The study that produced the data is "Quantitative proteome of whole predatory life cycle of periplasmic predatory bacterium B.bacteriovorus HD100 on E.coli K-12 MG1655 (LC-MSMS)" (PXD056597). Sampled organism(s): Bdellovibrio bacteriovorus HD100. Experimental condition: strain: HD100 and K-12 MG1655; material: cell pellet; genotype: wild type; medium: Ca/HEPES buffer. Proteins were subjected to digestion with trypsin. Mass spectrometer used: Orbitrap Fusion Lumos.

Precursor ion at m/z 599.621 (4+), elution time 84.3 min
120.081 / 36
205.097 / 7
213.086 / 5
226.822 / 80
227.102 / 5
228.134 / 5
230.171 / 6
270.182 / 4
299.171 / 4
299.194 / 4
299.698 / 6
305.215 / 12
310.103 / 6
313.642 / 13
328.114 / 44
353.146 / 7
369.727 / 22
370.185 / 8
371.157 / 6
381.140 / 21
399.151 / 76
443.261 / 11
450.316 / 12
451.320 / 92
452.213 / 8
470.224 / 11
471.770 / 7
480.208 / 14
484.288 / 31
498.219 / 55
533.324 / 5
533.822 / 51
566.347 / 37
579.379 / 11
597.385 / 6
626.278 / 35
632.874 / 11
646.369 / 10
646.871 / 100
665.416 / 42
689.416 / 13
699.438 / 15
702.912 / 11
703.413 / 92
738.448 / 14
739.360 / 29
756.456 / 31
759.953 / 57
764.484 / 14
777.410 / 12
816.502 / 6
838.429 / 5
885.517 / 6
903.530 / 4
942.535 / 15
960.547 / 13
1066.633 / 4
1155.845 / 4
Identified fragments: 451.320 is y(1) | 566.347 is y(2) | 665.416 is y(3) | 764.484 is y(4) | 484.288 is b(3)^2 | 1066.633 is b(4) | 533.822 is b(4)^2 | 646.871 is b(6)^2 | 703.413 is b(7)^2 | 759.953 is b(8)^2 | 816.502 is b(9)^2 | 227.102 is int PE | 305.215 is whole tag
Call: (tmtpro)-K(tmtpro)DDVPEILIVVDK(tmtpro) (confidence 0.99)
PTMs: a TMTpro tag on the N-terminus, a TMTpro tag on K1 and a TMTpro tag on K13; Calculated monoisotopic mass: 2394.4555 Da; Explained intensity: 43%; Backbone bonds with an ion: 9 of 12; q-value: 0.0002; Organism: Bdellovibrio bacteriovorus; Measured neutral mass: 2394.455 Da; Order not fixed by the main ion series: K1-D3, P5-E6